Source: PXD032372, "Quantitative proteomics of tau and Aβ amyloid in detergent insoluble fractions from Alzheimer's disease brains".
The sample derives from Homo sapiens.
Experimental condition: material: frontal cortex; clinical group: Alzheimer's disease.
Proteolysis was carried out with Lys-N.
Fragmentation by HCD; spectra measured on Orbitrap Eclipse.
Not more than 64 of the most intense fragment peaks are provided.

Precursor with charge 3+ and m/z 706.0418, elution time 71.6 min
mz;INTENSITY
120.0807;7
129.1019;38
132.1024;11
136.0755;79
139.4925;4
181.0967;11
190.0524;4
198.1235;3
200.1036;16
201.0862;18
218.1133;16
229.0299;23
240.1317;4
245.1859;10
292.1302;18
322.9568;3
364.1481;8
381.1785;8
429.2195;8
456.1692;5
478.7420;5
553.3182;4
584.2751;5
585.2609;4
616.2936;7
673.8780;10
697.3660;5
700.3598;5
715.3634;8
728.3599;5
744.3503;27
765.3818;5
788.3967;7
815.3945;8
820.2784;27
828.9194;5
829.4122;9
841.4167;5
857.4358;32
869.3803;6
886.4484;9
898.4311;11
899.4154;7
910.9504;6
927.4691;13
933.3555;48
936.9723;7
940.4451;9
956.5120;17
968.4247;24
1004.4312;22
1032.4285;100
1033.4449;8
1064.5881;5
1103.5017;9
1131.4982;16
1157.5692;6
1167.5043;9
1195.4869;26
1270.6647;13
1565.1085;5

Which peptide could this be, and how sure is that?
KQETEQLVSNLKEENTLL - 99%

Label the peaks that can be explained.
b2-H2O++ at 120.0807; y1+ at 132.1024; b2-NH3+ at 240.1317; y2+ at 245.1859; b7++ at 429.2195; b5+ at 616.2936; p-NH3+++ at 700.3598; b6+ at 744.3503; b14++ at 828.9194; b7+ at 857.4358; b16-H2O++ at 927.4691; b8+ at 956.5120; b10+ at 1157.5692; b11+ at 1270.6647

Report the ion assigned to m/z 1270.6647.
m/z 1270.6647 is b11+: the first 11 residues (KQETEQLVSNL), charge 1+.

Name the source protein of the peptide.
Unconventional myosin-Va (MYO5A, Q9Y4I1), residues 1017 to 1034.